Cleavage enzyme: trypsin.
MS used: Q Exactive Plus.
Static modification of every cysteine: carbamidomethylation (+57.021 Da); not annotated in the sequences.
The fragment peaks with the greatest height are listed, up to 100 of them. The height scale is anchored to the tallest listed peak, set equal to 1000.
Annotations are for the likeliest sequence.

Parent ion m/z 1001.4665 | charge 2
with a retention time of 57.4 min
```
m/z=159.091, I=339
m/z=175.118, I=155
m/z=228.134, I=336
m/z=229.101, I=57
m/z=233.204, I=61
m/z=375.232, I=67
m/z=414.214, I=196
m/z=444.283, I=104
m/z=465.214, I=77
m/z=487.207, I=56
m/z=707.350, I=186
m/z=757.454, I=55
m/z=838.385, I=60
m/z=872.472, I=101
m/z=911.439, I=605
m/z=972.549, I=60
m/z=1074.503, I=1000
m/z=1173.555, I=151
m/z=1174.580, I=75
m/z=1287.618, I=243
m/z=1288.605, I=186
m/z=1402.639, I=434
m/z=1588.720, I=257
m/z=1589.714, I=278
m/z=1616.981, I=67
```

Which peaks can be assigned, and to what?
y1 +R	175.118
y3 +SI	375.232
y6 +NMS	707.350
y8 +GF	911.439
y9 +Y	1074.503
y11 +NV	1287.618
y12 +D	1402.639
y13 +W	1588.720
b2 +IN	228.134
b3 +W	414.214
internal NWW	487.207
imm W	159.091
y13 13C	1589.714

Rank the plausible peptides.
INWWDNVYGFNMSSIR
Confidence: 99%

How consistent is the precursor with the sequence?
-0.9 ppm, based on a calculated m/z of 1001.4674.